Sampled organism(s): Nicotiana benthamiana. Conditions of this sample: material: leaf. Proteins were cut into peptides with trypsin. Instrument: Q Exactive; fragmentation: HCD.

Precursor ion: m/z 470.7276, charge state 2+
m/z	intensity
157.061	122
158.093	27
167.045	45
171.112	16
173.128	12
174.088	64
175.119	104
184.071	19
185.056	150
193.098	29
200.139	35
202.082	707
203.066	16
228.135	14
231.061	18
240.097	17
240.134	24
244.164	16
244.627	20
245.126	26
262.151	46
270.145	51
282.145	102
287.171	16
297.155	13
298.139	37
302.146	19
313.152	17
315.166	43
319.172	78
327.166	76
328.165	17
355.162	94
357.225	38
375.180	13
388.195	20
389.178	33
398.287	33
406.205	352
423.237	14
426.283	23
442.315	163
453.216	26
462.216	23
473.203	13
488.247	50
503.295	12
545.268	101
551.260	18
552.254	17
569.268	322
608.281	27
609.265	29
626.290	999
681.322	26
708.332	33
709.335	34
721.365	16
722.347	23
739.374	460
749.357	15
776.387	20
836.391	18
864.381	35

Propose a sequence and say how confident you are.
SNLGYSGSR
ID confidence: very strong, 99%
Close rivals: -

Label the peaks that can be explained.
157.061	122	?
158.093	27	y1-NH3
167.045	45	?
171.112	16	int. LG
173.128	12	?
174.088	64	a2
175.119	104	y1
184.071	19	b2-H2O
185.056	150	b2-NH3
193.098	29	?
200.139	35	int. NL-CO
202.082	707	b2
203.066	16	?
228.135	14	int. NL
231.061	18	?
240.097	17	?
240.134	24	?
244.164	16	?
244.627	20	?
245.126	26	y2-NH3
262.151	46	y2
270.145	51	?
282.145	102	?
287.171	16	a3
297.155	13	b3-H2O
298.139	37	b3-NH3
302.146	19	y3-NH3
313.152	17	?
315.166	43	b3
319.172	78	y3
327.166	76	?
328.165	17	?
355.162	94	b4-NH3
357.225	38	?
375.180	13	?
388.195	20	y4-H2O
389.178	33	y4-NH3
398.287	33	?
406.205	352	y4
423.237	14	?
426.283	23	?
442.315	163	?
453.216	26	?
462.216	23	precursor-NH3^2
473.203	13	?
488.247	50	?
503.295	12	?
545.268	101	?
551.260	18	y5-H2O
552.254	17	?
569.268	322	y5
608.281	27	y6-H2O
609.265	29	y6-NH3
626.290	999	y6
681.322	26	?
708.332	33	?
709.335	34	?
721.365	16	y7-H2O
722.347	23	y7-NH3
739.374	460	y7
749.357	15	?
776.387	20	?
836.391	18	y8-NH3
864.381	35	?